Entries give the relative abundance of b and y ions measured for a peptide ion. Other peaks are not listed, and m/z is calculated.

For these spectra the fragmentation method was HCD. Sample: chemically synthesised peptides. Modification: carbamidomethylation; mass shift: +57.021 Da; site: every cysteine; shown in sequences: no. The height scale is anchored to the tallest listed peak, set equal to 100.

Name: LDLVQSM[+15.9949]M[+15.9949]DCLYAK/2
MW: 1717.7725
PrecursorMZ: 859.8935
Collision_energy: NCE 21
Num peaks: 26
147.113 19 y1
218.150 48 y2
229.118 9 b2
342.202 83 b3
381.213 37 y3
441.271 59 b4
494.297 10 y4
569.329 36 b5
639.762 47 y10++
654.328 12 y5
656.361 9 b6
689.296 59 y11++
745.838 46 y12++
769.355 11 y6
916.390 19 y7
950.432 4 b8
1063.426 24 y8
1065.459 6 b9
1150.458 100 y9
1225.490 4 b10
1278.516 100 y10
1338.574 13 b11
1377.585 11 y11
1490.669 2 y12
1501.637 17 b12
1572.674 10 b13

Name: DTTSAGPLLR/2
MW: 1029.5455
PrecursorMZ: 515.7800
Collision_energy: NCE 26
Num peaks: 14
175.119 5 y1
217.082 25 b2
288.203 3 y2
318.130 3 b3
357.219 3 y7++
405.162 3 b4
407.743 16 y8++
476.199 3 b5
498.340 24 y4
533.220 3 b6
555.361 100 y5
626.398 63 y6
713.430 73 y7
814.478 53 y8

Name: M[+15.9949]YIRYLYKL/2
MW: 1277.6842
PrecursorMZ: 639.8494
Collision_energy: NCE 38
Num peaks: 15
132.102 14 y1
260.197 100 y2
290.649 21 b4++
311.106 18 b2
372.181 16 b5++
423.260 10 y3
424.190 15 b3
580.291 52 b4
743.354 71 b5
855.509 27 y6
856.439 95 b6
968.593 34 y7
1019.502 73 b7
1131.656 11 y8
1147.597 5 b8

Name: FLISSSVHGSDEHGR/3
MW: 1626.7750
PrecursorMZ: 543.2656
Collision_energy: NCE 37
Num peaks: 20
175.119 19 y1
232.140 8 y2
261.160 41 b2
369.199 22 y3
447.694 79 y8++
497.228 7 y9++
498.242 33 y4
540.745 11 y10++
584.260 20 y11++
613.269 6 y5
627.777 53 y12++
684.319 39 y13++
700.301 18 y6
740.861 6 y14++
757.322 100 y7
894.381 67 y8
993.450 10 y9
1080.482 5 y10
1167.514 3 y11
1254.546 5 y12

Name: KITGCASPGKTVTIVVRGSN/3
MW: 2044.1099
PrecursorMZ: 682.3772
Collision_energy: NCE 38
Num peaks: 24
133.061 37 y1
242.186 16 b2
343.234 9 b3
400.255 3 b4
433.215 12 y4
532.284 34 y5
551.290 9 b11++
560.286 9 b5
587.351 3 y11++
631.352 62 y6
664.388 12 y13++
707.890 3 b14++
718.355 37 b7
744.436 50 y7
845.484 100 y8
851.949 3 y17++
872.429 16 b9
902.473 12 y18++
944.552 37 y9
1000.524 9 b10
1045.600 50 y10
1173.695 3 y11
1230.716 6 y12
1327.769 16 y13

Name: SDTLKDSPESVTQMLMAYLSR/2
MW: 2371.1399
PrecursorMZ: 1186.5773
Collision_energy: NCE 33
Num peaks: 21
175.119 14 y1
203.066 10 b2
262.151 12 y2
304.114 100 b3
375.235 27 y3
417.198 13 b4
538.298 31 y4
609.336 31 y5
660.320 76 b6
740.376 33 y6
747.352 56 b7
853.460 30 y7
978.482 62 y17++
984.501 31 y8
1085.548 32 y19++
1112.559 15 y9
1213.607 54 y10
1399.707 11 y12
1625.803 75 y14
1712.835 39 y15
1827.862 11 y16

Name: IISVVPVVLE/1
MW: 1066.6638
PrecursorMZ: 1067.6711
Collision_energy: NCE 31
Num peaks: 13
148.060 3 y1
227.175 22 b2
261.145 7 y2
314.207 24 b3
360.213 16 y3
413.276 35 b4
459.281 1 y4
512.344 22 b5
556.334 100 y5
609.397 9 b6
655.403 9 y6
708.465 6 b7
807.534 4 b8

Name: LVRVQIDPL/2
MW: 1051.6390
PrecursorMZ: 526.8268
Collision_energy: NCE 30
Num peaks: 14
132.102 2 y1
213.160 2 b2
229.155 96 y2
298.698 2 b5++
344.182 10 y3
369.261 2 b3
412.753 8 b7++
461.279 2 b8++
468.329 2 b4
596.388 8 b5
709.472 13 b6
824.499 100 b7
840.494 3 y7
921.552 2 b8

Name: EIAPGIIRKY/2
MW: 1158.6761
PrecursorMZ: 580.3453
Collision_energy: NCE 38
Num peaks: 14
182.081 8 y1
243.134 27 b2
310.176 6 y2
314.171 2 b3
346.726 1 y5++
375.237 3 y6++
423.763 59 y7++
459.282 5 y8++
466.277 8 y3
579.361 23 y4
692.445 12 y5
749.467 67 y6
846.520 100 y7
917.557 32 y8

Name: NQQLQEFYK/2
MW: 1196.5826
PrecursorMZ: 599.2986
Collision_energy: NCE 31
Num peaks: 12
147.113 32 y1
243.109 71 b2
310.176 44 y2
371.167 32 b3
414.219 2 y6++
457.245 41 y3
484.251 9 b4
586.287 48 y4
714.346 58 y5
741.353 2 b6
827.430 100 y6
955.488 73 y7

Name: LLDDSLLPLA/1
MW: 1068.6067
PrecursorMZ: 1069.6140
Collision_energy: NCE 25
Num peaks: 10
227.175 1 b2
300.192 19 y3
342.202 2 b3
413.276 19 y4
457.229 8 b4
544.261 28 b5
657.345 100 b6
770.429 83 b7
867.482 7 b8
980.566 9 b9